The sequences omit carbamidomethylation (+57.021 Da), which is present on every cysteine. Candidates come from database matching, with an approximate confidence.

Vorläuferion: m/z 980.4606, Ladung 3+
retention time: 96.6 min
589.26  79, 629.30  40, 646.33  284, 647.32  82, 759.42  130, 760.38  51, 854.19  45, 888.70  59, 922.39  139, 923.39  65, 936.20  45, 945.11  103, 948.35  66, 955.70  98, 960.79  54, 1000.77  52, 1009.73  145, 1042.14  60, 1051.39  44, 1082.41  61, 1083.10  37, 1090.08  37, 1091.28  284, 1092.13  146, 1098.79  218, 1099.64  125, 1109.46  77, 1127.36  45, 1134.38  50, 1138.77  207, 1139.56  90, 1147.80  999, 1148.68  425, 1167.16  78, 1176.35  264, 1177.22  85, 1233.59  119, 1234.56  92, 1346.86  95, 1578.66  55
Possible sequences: {"RT(+79.97)PSLLEQEVKPSTELEYLGPDEND": "55%", "RTPS(+79.97)LLEQEVKPSTELEYLGPDEND": "30%"}
Positional isomers that this scan does not fully resolve.
Protein's organism: Mus musculus; Observed mass: 2938.360 Da
Ion assignments under the best match:
y5	589.26
y6	646.33
y7	759.42
y8	922.39
y9	1051.39
y14	1578.66
y15++	854.19
b10	1233.59
b15++	888.70
b16++	945.11
b17++	1009.73
b18++	1091.28
b19++	1147.80
b20++	1176.35
b23++	1346.86
y6-NH3	629.30
b17-H3PO4++	960.79
b17-H2O++	1000.77
b18-H3PO4++	1042.14
b19-H3PO4++	1098.79
b19-H2O++	1138.77
b20-H3PO4++	1127.36
b20-H2O++	1167.16
y6 isotope	647.32
y7 isotope	760.38
y8 isotope	923.39
b10 isotope	1234.56

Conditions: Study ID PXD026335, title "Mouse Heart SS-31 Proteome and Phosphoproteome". Source species: Mus musculus. Hearts ground in liquid nitrogen, lysed in 8 M urea, reduced, alkylated and trypsin-digested, then desalted on tC18. Phosphopeptides enriched by Fe-IMAC; nanoLC C18 90 min gradient on an Orbitrap Velos, top-20 CID data-dependent acquisition. Digest: trypsin. The peptide ions were fragmented by CID. Fragment masses are of low resolution, good to about 0.5 m/z.